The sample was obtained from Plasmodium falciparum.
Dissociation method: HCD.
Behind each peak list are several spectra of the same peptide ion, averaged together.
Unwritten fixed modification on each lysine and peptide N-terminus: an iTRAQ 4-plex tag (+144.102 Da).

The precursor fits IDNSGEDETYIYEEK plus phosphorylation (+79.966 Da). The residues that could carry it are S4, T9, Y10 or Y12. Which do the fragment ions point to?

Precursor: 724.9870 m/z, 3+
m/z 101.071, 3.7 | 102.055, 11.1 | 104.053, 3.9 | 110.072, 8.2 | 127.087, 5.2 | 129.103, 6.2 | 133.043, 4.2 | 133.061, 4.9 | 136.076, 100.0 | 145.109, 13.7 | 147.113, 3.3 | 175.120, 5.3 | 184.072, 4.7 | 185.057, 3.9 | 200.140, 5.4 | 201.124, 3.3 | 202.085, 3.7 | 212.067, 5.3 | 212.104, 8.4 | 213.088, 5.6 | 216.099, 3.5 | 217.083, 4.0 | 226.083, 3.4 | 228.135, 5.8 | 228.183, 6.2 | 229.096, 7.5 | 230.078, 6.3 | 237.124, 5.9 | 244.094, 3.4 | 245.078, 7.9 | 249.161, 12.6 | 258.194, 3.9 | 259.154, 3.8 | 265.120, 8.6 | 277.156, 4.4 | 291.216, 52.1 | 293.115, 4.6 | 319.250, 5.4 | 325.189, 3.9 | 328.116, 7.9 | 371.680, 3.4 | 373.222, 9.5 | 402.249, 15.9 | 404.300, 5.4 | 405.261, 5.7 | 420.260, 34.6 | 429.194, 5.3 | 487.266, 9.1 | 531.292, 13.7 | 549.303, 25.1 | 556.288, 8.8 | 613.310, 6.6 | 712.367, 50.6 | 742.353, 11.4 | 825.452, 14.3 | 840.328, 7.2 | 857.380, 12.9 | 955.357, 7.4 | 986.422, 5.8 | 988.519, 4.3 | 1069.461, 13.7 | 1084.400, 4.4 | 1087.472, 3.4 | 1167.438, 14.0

Agreement with b6 at 840.328, b7 at 955.357 and b8 at 1084.400 is found for S4 but not for T9. Ion(s) b6 at 840.328, b7 at 955.357 and b8 at 1084.400: match for S4, no match for Y10. Supporting ion data: y4 at 712.367, y5 at 825.452 and b7 at 955.357. Fit: S4, not Y12. Site: S4. Peptide: IDNS(+79.97)GEDETYIYEEK.

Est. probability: 99%
Labelled peaks: E immonium = 102.055 | Y immonium = 136.076 | intact tag = 145.109 | int. DN-CO = 202.085 | int. ED-CO = 217.083 | int. DN = 230.078 | int. TY-CO = 237.124 | int. ED = 245.078 | int. YI-CO = 249.161 | b1 = 258.194 | int. TY = 265.120 | int. YI = 277.156 | y1 = 291.216 | int. YE = 293.115 | b2 = 373.222 | y2-H2O = 402.249 | y2 = 420.260 | b3 = 487.266 | y3-H2O = 531.292 | y3 = 549.303 | b4-H3PO4 = 556.288 | b5-H3PO4 = 613.310 | y4 = 712.367 | b6-H3PO4 = 742.353 | y5 = 825.452 | b6 = 840.328 | b7-H3PO4 = 857.380 | b7 = 955.357 | b8-H3PO4 = 986.422 | y6 = 988.519 | b8 = 1084.400 | b9-H3PO4 = 1087.472 | b9-H2O = 1167.438